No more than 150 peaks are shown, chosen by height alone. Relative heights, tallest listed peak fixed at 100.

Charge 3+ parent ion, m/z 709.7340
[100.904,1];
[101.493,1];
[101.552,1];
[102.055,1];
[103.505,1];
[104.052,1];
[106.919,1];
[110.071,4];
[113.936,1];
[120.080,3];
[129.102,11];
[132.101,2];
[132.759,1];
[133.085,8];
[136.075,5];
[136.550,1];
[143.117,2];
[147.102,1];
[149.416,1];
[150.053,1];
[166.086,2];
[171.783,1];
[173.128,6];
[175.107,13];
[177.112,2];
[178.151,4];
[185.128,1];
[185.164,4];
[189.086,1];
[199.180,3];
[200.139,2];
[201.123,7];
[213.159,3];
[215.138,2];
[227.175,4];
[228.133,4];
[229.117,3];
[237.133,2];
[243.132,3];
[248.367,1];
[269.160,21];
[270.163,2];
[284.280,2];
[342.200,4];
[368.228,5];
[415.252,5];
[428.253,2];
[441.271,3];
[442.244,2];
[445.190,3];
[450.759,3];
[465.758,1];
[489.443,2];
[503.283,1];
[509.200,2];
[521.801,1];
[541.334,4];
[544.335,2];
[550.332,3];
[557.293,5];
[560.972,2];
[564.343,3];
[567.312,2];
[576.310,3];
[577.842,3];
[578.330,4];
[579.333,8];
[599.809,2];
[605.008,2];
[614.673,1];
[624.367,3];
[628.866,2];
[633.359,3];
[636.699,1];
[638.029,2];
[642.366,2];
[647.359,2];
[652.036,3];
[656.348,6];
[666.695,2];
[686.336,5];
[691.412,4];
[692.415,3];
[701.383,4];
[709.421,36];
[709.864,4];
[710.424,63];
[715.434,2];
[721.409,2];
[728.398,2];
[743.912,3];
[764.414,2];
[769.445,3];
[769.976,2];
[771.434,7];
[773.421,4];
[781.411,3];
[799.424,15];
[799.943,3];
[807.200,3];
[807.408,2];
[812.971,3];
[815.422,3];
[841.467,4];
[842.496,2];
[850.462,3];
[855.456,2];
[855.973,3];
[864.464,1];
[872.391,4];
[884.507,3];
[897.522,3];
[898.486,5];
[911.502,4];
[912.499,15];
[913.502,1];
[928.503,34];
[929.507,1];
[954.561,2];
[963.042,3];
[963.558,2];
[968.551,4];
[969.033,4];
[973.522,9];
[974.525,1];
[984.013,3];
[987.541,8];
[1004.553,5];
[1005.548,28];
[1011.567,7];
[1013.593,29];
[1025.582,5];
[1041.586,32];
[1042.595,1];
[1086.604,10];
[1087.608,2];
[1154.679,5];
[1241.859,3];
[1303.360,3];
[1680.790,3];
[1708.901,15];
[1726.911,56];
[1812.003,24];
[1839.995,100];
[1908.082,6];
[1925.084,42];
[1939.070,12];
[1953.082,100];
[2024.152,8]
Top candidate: LSEDKKNIILEEGKEILVG
Confidence in the match: firm
Chemical formula: C94H163N23O32; Error: -1.5 ppm; Bonds covered: 12 of 18; Protein: Cofilin-1 (CFL1, P23528); Location: 40-58; Neutral mass: 2126.180 Da
Ion assignments: 102.055 (imm E) | 173.128 (a2) | 175.107 (y2) | 185.164 (internal LV-CO) | 199.180 (internal II-CO) | 200.139 (internal NI-CO) | 201.123 (b2) | 213.159 (internal LV) | 215.138 (internal LE-CO) | 227.175 (internal II) | 228.133 (internal NI) | 243.132 (internal LE) | 445.190 (b4) | 577.842 (b10^2) | 633.359 (b11-H2O^2) | 642.366 (b11^2) | 701.383 (b6) | 715.434 (y7) | 769.445 (y14-NH3^2) | 815.422 (b7) | 855.456 (b15-NH3^2) | 911.502 (b16-H2O^2) | 928.503 (b8) | 929.507 (b8 isotope) | 968.551 (b17-NH3^2) | 973.522 (y9) | 974.525 (y9 isotope) | 1013.593 (a9) | 1041.586 (b9) | 1042.595 (b9 isotope) | 1086.604 (y10) | 1087.608 (y10 isotope) | 1154.679 (b10) | 1708.901 (b15-H2O) | 1726.911 (b15) | 1812.003 (a16) | 1839.995 (b16) | 1925.084 (a17) | 1953.082 (b17)

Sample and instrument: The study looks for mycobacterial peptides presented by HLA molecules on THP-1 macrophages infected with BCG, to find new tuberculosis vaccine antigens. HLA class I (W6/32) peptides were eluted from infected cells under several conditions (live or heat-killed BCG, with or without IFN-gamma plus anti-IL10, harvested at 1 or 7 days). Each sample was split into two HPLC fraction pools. Sample details: organism: Homo sapiens infected with Mycobacterium bovis BCG; strain: THP-1; material: macrophage-like cells (PMA-differentiated); treatment: infection with BCG-GFP; extract: HLA class I-bound peptides (W6/32 immunoprecipitation); fraction: pooled odd HPLC fractions. No protease step here; the peptides were measured undigested. Data acquired on Orbitrap Fusion Lumos.